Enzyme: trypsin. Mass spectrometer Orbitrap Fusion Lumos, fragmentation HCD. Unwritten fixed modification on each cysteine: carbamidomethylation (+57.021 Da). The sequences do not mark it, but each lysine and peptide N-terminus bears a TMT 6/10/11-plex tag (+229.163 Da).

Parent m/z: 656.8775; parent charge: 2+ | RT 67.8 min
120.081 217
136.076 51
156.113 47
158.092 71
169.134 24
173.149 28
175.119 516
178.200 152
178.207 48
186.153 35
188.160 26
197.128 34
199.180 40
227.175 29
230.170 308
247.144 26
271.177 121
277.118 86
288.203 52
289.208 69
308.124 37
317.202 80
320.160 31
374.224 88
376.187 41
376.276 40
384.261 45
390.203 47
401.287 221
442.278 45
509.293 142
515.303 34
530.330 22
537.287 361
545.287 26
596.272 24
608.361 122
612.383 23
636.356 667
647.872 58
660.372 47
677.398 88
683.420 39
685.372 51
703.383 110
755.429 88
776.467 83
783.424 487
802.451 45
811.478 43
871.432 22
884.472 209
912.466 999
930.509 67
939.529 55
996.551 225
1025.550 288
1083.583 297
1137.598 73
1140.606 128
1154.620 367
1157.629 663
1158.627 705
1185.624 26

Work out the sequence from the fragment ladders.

The precursor m/z of 656.8775 at charge 2+ translates to a neutral mass of 1311.740 Da.

y series from the C-terminal end, starting value H2O + H+ (19.018):
y1 175.119: +156.101 = R
y2 288.203: +113.084 = L/I
y3 401.287: +113.084 = L/I
y4 530.330: +129.043 = E
y5 677.398: +147.068 = F
y6 776.467: +99.069 = V
y7 939.529: +163.062 = Y
y8 996.551: +57.022 = G
From the final y ion to the full peptide (MH+): 316.20 = S with the terminal +229.16

b ions in order from the N-terminus, measured from a proton (1.007):
b1 317.202: +316.195 = S with the terminal +229.16
b2 374.224: +57.022 = G
b3 537.287: +163.063 = Y
b4 636.356: +99.069 = V
b5 783.424: +147.068 = F
b6 912.466: +129.042 = E
b7 1025.550: +113.084 = L/I
Remaining mass between the last b ion and MH+ - H2O: 269.19 = a gap that could be L/I + R

Peptide matched to the spectrum: SGYVFELLR, computed mass 1311.739 Da. Caveat: nothing in these steps tells L from I.

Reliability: 99%
Annotation:
imm. F: 120.081
imm. Y: 136.076
y1-NH3+: 158.092
y1+: 175.119
LL-CO internal: 199.180
LL internal: 227.175
whole tag: 230.170
VF internal: 247.144
y2-NH3+: 271.177
FE internal: 277.118
y2+: 288.203
a1+: 289.208
b1+: 317.202
GYV internal: 320.160
b2+: 374.224
VFE internal: 376.187
y3-NH3+: 384.261
FEL internal: 390.203
y3+: 401.287
a3+: 509.293
y4+: 530.330
b3+: 537.287
a4+: 608.361
b4+: 636.356
prec-H2O++: 647.872
y5-NH3+: 660.372
y5+: 677.398
a5+: 755.429
y6+: 776.467
b5+: 783.424
a6+: 884.472
b6+: 912.466
y7+: 939.529
y8+: 996.551
b7+: 1025.550